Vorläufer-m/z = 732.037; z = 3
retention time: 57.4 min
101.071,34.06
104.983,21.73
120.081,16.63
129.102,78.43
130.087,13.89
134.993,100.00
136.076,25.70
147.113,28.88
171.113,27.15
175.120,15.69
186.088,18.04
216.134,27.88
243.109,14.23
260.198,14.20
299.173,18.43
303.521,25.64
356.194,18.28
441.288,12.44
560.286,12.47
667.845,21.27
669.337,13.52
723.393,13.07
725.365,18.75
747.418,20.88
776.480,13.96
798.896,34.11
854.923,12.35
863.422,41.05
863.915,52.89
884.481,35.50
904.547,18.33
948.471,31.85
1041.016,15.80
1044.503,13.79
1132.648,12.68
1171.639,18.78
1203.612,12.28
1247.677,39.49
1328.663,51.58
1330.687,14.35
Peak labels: y1 +R = 175.12, y6 = 747.42, y7 +H = 884.48, y10 +STV = 1171.64, y11++ +Y = 667.85, y12++ +D = 725.37, y13++ +F = 798.90, y14++ +E = 863.42, y16++ +GI = 948.47, y18++ +GQ = 1041.02, b2 +IG = 171.11, b3 +Q = 299.17, b4 +G = 356.19, y4-NH3 = 560.29, internal GQG = 243.11, Q immonium = 101.07, F immonium = 120.08, Y immonium = 136.08, y14++ iso1 = 863.92
Interpretation: IGQGIEFDYSTVHAVW[Dioxidation]ALR
Probability correct: 70%
Other candidates: IGQGIEFDYSTVHAVW[Dioxidation]AIR (confidence 15%)
Measured neutral mass: 2193.089 Da

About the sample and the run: The sample was prepared from Cohnella sp. Conditions of this sample: strain: 56 VKM B-36720; genome: JAZDQE000000000; material: culture supernatant (secretome); extract: in-gel tryptic digest. Digest: trypsin. Mass spectrometer: Q Exactive HF. Fragmentation method: HCD.